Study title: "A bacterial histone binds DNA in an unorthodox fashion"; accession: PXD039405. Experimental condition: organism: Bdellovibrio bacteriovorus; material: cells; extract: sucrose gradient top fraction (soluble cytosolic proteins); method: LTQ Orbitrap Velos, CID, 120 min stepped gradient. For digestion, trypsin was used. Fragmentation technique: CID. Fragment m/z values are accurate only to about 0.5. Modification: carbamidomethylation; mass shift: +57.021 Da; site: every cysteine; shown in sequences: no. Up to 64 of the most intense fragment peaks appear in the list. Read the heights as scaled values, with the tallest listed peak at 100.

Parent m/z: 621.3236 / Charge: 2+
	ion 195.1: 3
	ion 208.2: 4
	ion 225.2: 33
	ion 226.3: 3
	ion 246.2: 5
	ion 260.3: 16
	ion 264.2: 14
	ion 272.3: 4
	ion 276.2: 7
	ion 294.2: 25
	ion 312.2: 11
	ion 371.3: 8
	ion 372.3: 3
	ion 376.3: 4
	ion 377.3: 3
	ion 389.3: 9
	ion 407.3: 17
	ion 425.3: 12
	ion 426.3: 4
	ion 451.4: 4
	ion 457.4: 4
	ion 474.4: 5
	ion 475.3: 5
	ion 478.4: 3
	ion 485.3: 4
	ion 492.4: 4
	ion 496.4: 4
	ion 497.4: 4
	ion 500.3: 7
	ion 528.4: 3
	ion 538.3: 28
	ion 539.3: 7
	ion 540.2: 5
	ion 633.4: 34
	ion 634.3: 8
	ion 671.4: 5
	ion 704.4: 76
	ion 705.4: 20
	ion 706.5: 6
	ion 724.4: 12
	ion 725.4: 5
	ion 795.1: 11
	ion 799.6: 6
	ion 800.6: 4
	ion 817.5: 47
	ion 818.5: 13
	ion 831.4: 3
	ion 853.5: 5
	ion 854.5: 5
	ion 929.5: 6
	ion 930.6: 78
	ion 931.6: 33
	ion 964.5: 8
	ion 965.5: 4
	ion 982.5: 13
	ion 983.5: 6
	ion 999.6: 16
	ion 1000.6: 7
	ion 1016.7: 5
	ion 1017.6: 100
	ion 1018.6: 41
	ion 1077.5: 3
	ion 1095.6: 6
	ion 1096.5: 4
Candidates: {"SHSLIAN(+0.98)EELK": "secure"}
Calculated mass: 1240.6299 Da; Matched intensity: 81%; Bond coverage: 9 of 10; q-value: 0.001; Measured neutral mass: 1240.633 Da; Stretches of unproven order: S1-H2
Peak identities: 1017.6 [y9], 930.6 [y8], 704.4 [y6], 817.5 [y7], 1018.6 [y9 isotope], 633.4 [y5], 931.6 [y8 isotope], 225.2 [b2], 538.3 [b5], 294.2 [b3-H2O], 705.4 [y6 isotope], 407.3 [b4-H2O], 260.3 [y2], 999.6 [y9-H2O], 818.5 [y7 isotope], 982.5 [b9], 425.3 [b4], 724.4 [b7], 312.2 [b3], 389.3 [y3], 634.3 [y5 isotope], 964.5 [b9-H2O], 371.3 [y3-H2O], 539.3 [b5 isotope], 1095.6 [b10], 983.5 [b9 isotope], 853.5 [b8], 725.4 [b7 isotope], 1096.5 [b10 isotope], 426.3 [b4 isotope], 1077.5 [b10-H2O]